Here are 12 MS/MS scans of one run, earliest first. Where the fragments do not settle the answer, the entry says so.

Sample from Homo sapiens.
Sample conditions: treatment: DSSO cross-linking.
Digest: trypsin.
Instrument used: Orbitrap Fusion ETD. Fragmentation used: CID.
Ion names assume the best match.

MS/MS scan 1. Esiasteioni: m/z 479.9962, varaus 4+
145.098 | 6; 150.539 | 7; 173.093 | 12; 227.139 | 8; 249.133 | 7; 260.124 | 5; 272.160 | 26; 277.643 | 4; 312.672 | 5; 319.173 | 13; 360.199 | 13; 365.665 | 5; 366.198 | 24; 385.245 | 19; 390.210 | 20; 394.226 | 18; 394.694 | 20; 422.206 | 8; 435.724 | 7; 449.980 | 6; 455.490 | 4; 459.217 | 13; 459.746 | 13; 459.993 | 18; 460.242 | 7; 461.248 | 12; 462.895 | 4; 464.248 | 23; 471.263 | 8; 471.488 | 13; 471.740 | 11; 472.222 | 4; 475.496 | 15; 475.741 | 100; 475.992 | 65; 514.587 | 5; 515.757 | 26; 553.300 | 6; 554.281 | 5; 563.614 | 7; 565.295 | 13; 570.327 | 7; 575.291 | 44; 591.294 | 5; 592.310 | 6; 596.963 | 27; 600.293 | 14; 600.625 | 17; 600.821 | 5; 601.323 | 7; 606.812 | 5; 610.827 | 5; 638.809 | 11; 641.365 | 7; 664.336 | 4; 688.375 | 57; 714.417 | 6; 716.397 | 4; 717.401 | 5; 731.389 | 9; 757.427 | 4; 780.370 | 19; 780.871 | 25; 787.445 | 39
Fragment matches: [(360.199, "y3"), (249.133, "y4++"), (554.281, "y5"), (277.643, "y5++"), (394.694, "y7++"), (459.217, "y8++"), (515.757, "y9++"), (638.809, "y11++"), (780.370, "y14++"), (596.963, "y16+++"), (641.365, "b6"), (565.295, "b10++"), (600.821, "b11++"), (606.812, "y11-CH4SO++"), (312.672, "b6-NH3++"), (435.724, "b8-NH3++"), (592.310, "b11-NH3++"), (475.496, "parent-H2O++++"), (475.741, "parent-NH3++++"), (475.992, "parent-NH3++++ iso1"), (601.323, "b11++ iso1"), (780.871, "y14++ iso1")]
Suggested sequence: KTKPADM[Oxidation]VIEAYGHGQR
P(correct): 99%
Calculated monoisotopic mass: 1915.9574 Da
Protein: Pyridoxal phosphate homeostasis protein (PLPBP, O94903)
Order not fixed by the main ion series: T2-K3, P4-D6, M7-V8, G15-R17

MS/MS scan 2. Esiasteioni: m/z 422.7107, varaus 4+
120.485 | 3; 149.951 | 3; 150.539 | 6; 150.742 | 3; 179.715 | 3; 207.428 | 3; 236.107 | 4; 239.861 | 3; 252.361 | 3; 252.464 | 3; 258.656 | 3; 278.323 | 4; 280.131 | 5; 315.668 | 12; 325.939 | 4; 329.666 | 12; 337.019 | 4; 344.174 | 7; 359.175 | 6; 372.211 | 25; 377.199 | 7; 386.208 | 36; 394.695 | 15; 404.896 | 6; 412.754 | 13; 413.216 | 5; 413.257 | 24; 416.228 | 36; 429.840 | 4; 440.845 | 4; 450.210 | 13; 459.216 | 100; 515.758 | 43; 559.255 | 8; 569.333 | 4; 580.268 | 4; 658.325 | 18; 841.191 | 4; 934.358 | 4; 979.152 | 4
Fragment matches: [(359.175, "y6++"), (394.695, "y7++"), (459.216, "y8++"), (515.758, "y9++"), (344.174, "y9+++"), (377.199, "y10+++"), (559.255, "b5"), (280.131, "b5++"), (658.325, "b6"), (329.666, "b6++"), (386.208, "b7++"), (450.210, "y8-H2O++")]
Suggested sequence: KPADM[Oxidation]VIEAYGHGQR
P(correct): 90%
Calculated monoisotopic mass: 1686.8148 Da
Protein: Pyridoxal phosphate homeostasis protein (PLPBP, O94903)
Order not fixed by the main ion series: K1-M5, Y10-R15

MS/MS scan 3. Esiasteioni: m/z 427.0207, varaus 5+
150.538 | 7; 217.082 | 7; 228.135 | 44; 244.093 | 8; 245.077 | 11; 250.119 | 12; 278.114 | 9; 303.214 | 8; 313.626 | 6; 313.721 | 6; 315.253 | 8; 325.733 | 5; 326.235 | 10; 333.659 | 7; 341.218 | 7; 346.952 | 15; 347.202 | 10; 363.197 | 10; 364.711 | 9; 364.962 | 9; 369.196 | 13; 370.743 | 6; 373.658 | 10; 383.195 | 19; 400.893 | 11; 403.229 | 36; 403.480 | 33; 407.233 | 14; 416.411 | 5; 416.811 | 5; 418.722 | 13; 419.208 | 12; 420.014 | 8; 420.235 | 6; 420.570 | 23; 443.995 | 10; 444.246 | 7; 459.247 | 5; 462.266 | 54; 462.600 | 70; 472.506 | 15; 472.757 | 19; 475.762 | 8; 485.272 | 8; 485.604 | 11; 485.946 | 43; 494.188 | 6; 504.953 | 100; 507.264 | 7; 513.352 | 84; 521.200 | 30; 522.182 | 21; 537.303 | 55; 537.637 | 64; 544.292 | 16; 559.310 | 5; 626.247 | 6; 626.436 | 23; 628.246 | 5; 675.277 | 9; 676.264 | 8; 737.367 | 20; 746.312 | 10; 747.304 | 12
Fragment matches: [(303.214, "y2"), (407.233, "y7++"), (475.762, "y8++"), (544.292, "y9++"), (363.197, "y9+++"), (400.893, "y10+++"), (462.266, "y12+++"), (485.946, "y13+++"), (504.953, "y14+++"), (537.303, "y15+++"), (244.093, "b2"), (521.200, "b4"), (675.277, "b6"), (746.312, "b7"), (459.247, "int(AIHH)"), (462.600, "y12+++ iso1"), (537.637, "y15+++ iso1")]
Suggested sequence: DQNYPGAIAIHHPNVAEKR as its M+1 isotope
P(correct): 70%
Could also be: DQ[Deamidated]NYPGAIAIHHPNVAEKR - 5%; DQN[Deamidated]YPGAIAIHHPNVAEKR - 5%
Protein: Protease 1 (P15636)

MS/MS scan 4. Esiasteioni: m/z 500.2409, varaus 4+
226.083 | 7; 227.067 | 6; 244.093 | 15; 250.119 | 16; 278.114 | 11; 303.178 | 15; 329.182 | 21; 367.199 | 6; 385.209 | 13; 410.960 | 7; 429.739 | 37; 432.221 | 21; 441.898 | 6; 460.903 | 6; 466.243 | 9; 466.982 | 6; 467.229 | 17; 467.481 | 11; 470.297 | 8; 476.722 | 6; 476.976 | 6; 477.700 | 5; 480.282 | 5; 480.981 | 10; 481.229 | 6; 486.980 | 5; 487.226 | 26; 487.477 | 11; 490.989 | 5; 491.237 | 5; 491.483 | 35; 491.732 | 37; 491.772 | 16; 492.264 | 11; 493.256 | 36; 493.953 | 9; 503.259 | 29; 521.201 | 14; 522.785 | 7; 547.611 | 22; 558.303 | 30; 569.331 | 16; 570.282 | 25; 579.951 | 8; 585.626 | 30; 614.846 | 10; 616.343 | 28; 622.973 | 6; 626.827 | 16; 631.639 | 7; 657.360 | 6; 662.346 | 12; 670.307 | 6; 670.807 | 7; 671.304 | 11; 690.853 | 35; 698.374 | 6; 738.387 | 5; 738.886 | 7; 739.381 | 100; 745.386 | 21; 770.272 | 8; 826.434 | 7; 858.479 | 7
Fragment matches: none
Suggested sequence: no confident match

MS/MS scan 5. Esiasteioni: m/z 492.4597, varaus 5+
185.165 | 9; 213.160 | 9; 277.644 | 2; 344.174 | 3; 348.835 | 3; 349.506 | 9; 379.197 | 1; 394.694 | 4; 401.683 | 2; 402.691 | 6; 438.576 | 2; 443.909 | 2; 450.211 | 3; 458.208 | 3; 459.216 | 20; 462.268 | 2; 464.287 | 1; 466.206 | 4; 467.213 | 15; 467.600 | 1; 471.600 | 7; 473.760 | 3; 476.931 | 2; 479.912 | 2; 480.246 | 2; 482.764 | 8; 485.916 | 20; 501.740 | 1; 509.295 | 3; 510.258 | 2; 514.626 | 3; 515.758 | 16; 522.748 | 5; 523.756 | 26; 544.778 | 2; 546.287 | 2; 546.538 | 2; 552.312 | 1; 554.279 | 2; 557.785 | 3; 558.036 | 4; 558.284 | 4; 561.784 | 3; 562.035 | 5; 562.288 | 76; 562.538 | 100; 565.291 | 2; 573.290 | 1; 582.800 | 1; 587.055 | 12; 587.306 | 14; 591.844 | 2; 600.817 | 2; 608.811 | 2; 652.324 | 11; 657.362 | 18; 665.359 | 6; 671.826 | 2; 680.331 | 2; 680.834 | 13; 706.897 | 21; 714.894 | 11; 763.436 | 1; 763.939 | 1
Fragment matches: [(554.279, "y5"), (277.644, "y5++"), (394.694, "y7++"), (459.216, "y8++"), (515.758, "y9++"), (344.174, "y9+++"), (565.291, "y10++"), (213.160, "b2"), (591.844, "b11++"), (665.359, "b12++"), (443.909, "b12+++"), (714.894, "b13++"), (476.931, "b13+++"), (514.626, "b14+++"), (450.211, "y8-H2O++"), (185.165, "a2")]
Suggested sequence: LVAVSK[Lactyl]TKPADM[Oxidation]VIEAYGHGQR
P(correct): 20%
Could also be: LVAVSKTK[Lactyl]PADM[Oxidation]VIEAYGHGQR - 10%
Localization is not certain.

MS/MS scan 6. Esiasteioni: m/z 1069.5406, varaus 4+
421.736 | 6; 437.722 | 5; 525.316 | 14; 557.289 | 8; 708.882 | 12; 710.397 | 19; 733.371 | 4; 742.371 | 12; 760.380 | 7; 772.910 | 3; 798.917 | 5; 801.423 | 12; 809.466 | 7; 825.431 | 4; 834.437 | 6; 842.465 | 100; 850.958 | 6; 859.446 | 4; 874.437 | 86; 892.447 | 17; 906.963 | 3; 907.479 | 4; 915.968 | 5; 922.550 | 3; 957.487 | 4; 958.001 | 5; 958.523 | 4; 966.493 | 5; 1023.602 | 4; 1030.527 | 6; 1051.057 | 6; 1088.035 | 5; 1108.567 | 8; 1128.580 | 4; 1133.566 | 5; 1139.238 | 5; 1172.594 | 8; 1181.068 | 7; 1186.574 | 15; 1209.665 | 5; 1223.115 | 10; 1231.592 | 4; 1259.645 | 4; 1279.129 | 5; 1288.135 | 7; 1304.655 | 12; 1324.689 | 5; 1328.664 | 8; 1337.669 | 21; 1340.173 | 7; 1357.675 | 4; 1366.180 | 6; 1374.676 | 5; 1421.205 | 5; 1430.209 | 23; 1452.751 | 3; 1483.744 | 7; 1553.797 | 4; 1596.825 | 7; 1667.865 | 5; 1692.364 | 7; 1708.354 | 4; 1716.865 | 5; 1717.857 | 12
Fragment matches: none
Suggested sequence: not identified

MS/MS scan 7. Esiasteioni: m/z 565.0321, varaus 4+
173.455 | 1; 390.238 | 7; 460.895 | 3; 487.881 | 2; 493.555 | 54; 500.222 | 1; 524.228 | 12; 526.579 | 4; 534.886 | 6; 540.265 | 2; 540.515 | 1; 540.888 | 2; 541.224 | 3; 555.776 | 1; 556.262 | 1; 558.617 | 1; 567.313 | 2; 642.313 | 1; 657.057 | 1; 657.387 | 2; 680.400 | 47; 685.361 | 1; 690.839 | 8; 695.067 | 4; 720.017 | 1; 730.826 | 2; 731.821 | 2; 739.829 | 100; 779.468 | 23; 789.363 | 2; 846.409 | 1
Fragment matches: [(739.829, "y12++"), (493.555, "y12+++"), (789.363, "y13++"), (526.579, "y13+++"), (720.017, "y18+++"), (540.265, "y18++++"), (567.313, "b5"), (680.400, "b6"), (779.468, "b7"), (642.313, "y11-H3PO4++"), (690.839, "y12-H3PO4++"), (730.826, "y12-H2O++"), (540.515, "y18++++ iso1")]
Suggested sequence: VPQLEIVPNSAEERLHS[Phospho]MK
P(correct): 45%
Could also be: VPQLEIVPNS[Phospho]AEERLHSMK - 35%
Localization is not certain.

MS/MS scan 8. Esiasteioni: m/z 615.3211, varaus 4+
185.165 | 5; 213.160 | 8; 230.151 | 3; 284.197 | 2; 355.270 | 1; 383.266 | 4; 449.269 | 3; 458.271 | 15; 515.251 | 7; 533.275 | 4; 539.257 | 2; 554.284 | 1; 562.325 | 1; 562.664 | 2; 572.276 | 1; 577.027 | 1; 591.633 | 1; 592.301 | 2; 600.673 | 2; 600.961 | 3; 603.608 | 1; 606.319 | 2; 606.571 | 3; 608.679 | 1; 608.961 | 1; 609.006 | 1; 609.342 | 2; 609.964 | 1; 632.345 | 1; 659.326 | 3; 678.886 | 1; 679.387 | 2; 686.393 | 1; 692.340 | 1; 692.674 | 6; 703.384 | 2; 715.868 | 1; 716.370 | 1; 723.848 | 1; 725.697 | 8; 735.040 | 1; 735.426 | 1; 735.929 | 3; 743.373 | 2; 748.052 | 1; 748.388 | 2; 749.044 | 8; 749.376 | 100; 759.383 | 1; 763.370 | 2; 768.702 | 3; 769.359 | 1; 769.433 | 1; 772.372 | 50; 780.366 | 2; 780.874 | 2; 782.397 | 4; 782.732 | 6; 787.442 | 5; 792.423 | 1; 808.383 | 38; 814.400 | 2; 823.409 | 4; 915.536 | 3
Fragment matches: [(787.442, "y7"), (659.326, "y12++"), (715.868, "y13++"), (759.383, "y14++"), (823.409, "y15++"), (769.433, "y7-H2O"), (814.400, "y15-H2O++"), (763.370, "b14-NH3++"), (716.370, "y13++ iso1")]
Suggested sequence: KQISNLQQSISDAEQRGENALK as its M+1 isotope
P(correct): 30%
Could also be: KQISNLQ[Deamidated]QSISDAEQRGENALK - 10%; KQ[Deamidated]ISNLQQSISDAEQRGENALK - 5%; KQISN[Deamidated]LQQSISDAEQRGENALK - 5%

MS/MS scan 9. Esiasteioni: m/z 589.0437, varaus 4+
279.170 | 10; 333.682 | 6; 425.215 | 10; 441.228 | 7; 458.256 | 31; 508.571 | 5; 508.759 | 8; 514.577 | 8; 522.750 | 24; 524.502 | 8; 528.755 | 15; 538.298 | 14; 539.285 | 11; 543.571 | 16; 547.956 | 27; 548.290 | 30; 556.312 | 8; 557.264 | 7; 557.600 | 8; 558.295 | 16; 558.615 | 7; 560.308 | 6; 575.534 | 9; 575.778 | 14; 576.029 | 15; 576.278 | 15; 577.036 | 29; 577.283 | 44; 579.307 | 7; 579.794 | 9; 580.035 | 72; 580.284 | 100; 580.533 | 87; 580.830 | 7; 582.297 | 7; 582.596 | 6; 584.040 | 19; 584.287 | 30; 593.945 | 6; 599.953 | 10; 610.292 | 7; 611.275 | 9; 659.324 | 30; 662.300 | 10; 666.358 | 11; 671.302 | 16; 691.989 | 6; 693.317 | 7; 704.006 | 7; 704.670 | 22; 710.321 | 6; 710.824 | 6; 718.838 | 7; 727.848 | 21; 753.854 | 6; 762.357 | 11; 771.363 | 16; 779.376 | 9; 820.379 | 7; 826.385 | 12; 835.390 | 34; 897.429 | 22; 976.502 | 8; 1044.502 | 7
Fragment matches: [(458.256, "y8++"), (558.295, "y10++"), (671.302, "y12++"), (727.848, "y13++"), (771.363, "y14++"), (514.577, "y14+++"), (835.390, "y15++"), (557.264, "y15+++"), (599.953, "y16+++"), (704.670, "y19+++"), (528.755, "y19++++"), (556.312, "b5"), (662.300, "y12-H2O++"), (718.838, "y13-H2O++"), (762.357, "y14-H2O++"), (826.385, "y15-H2O++"), (425.215, "b4-H2O"), (538.298, "b5-H2O"), (539.285, "b5-NH3"), (666.358, "b6-H2O"), (557.600, "y15+++ iso1")]
Suggested sequence: QISNLQQSISDAEQRGENALK, carrying an aluminium ion in place of three protons (+23.958 Da) at an undetermined site
P(correct): 40%

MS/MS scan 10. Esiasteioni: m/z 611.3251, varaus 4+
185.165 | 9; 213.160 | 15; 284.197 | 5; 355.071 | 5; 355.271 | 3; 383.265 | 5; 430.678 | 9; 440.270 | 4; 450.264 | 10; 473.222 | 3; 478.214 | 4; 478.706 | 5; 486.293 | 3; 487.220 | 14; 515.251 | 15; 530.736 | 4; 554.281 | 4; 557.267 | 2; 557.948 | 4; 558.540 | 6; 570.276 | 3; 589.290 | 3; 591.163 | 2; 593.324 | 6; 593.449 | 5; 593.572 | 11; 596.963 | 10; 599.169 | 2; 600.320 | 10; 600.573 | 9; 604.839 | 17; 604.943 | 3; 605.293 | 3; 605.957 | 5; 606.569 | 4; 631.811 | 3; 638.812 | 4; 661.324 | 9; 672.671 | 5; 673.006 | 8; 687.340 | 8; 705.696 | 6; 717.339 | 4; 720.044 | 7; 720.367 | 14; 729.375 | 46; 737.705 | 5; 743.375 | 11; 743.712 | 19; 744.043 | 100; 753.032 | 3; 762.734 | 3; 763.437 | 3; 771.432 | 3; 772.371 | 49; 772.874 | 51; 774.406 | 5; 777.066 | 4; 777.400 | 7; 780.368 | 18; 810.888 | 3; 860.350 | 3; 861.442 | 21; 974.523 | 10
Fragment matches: [(554.281, "y5"), (717.339, "y6"), (772.371, "y14++"), (515.251, "y14+++"), (557.948, "y15+++"), (687.340, "y18+++"), (720.367, "y19+++"), (744.043, "y20+++"), (777.066, "y21+++"), (213.160, "b2"), (284.197, "b3"), (383.265, "b4"), (763.437, "b14++"), (185.165, "a2"), (355.271, "a4"), (772.874, "y14++ iso1"), (777.400, "y21+++ iso1")]
Suggested sequence: LVAVSK[Lactyl]TKPADMVIEAYGHGQR
P(correct): 30%
Could also be: LVAVSKTK[Lactyl]PADMVIEAYGHGQR - 10%
Localization is not certain.

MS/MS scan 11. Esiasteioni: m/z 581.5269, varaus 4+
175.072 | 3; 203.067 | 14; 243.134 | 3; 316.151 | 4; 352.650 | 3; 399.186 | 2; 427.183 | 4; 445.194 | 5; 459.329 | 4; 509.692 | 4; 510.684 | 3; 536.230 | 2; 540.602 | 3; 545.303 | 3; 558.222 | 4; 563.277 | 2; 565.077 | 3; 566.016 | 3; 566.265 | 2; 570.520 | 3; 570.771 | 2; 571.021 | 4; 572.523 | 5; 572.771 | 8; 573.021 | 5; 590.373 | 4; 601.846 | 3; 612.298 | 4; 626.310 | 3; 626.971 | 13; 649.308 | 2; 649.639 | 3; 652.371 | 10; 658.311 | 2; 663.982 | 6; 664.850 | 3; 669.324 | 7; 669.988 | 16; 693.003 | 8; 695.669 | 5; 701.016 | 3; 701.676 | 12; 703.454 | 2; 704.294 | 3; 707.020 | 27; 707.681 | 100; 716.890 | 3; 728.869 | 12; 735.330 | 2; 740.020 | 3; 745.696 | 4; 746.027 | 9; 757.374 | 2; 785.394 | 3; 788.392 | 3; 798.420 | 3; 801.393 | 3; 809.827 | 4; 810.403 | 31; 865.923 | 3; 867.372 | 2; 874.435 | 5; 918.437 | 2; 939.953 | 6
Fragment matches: [(459.329, "y4"), (590.373, "y5"), (703.454, "y6"), (545.303, "y9++"), (601.846, "y10++"), (652.371, "y11++"), (728.869, "y12++"), (810.403, "y13++"), (540.602, "y13+++"), (874.435, "y14++"), (939.953, "y15++"), (626.971, "y15+++"), (669.988, "y16+++"), (707.681, "y17+++"), (746.027, "y18+++"), (203.067, "b2"), (316.151, "b3"), (445.194, "b4"), (704.294, "b6"), (801.393, "y13-H2O++"), (865.923, "y14-NH3++"), (427.183, "b4-H2O"), (558.222, "b5-H2O"), (175.072, "a2"), (243.134, "int(LE)")]
Suggested sequence: SDLEMQYETLQEELMALKK + an aluminium ion in place of three protons (+23.958 Da) (site open)
P(correct): 90%
Protein: Keratin, type I cytoskeletal 9 (KRT9, P35527)

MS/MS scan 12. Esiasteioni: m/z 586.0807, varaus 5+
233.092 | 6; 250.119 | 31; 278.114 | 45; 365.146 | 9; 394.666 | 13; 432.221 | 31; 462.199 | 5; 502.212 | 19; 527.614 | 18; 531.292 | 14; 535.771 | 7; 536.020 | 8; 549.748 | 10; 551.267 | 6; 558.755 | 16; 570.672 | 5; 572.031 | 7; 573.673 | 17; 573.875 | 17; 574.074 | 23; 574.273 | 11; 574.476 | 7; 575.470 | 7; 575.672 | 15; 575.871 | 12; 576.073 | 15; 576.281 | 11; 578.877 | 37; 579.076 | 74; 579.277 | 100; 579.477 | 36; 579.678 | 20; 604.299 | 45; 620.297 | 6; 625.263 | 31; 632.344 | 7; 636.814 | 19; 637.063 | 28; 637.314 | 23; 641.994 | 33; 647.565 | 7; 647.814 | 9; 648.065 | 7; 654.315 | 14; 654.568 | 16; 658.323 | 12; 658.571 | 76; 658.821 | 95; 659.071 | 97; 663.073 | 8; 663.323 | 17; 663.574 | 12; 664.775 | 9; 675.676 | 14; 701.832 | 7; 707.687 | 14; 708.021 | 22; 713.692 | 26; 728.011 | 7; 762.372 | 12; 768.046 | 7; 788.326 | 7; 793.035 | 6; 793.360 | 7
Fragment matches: [(432.221, "y4"), (531.292, "y5"), (632.344, "y6"), (604.299, "y16+++"), (641.994, "y17+++"), (675.676, "y18+++"), (713.692, "y19+++"), (768.046, "y20+++"), (278.114, "b2"), (365.146, "b3"), (462.199, "b4"), (625.263, "b5"), (788.326, "b6"), (250.119, "a2")]
Suggested sequence: NYSPYYNTIDDLKDQIVDLTVGNNK and an aluminium ion in place of three protons (+23.958 Da), position not fixed by the fragments
P(correct): 40%